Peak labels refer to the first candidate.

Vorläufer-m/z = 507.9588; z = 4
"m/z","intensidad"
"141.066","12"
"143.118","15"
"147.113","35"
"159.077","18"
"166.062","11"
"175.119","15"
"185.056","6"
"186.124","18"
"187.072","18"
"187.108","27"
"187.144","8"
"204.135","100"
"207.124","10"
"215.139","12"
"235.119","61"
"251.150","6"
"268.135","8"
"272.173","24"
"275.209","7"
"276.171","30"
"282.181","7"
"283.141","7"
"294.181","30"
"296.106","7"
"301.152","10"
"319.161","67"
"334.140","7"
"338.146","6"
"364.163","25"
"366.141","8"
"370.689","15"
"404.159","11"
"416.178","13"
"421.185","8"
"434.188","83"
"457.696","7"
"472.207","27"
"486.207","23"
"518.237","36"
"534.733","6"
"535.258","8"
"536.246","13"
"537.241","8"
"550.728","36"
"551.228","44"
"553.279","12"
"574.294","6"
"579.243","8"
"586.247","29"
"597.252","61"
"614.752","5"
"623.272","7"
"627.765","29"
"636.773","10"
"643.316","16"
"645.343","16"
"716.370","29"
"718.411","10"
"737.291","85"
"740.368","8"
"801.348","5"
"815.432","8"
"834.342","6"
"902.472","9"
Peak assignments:
147.113 → y1
204.135 → y2
319.161 → y3
434.188 → y4
597.252 → y5
187.072 → b2
334.140 → b3
737.291 → b6
834.342 → b7
486.207 → b8²⁺
550.728 → b9²⁺
586.247 → b10²⁺
636.773 → b11²⁺
186.124 → y2-H2O
187.108 → y2-NH3
301.152 → y3-H2O
416.178 → y4-H2O
579.243 → y5-H2O
627.765 → b11-H2O²⁺
159.077 → a2
207.124 → int. PH-CO
235.119 → int. PH
276.171 → int. FK
338.146 → int. HEA
364.163 → int. PHE
404.159 → int. KC[Carbamidomethyl]D
536.246 → int. PHEAT
551.228 → int. FKC[Carbamidomethyl]D
Candidates:
1) GEFKC[Carbamidomethyl]DPHEATC[Carbamidomethyl]YDDGK (confidence 99%)
Modified residues: carbamidomethylation on C5 and carbamidomethylation on C12
Elemental formula: C84H121N23O32S2
Theoretical neutral mass: 2027.7989 Da
Error: +3.5 ppm
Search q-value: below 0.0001
Protein: Fibronectin (Fn1, P11276)
Protein's organism: Mus musculus
Residues whose order the peaks leave open: G1-E2, K4-D6

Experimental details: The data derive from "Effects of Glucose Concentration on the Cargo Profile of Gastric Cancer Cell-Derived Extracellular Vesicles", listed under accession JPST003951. The biological source of the sample is Mus musculus. Sample details: strain: GAN-KP gastric cancer cells; material: extracellular vesicles from conditioned medium. Digestion enzyme: trypsin. The spectra were recorded on Q Exactive.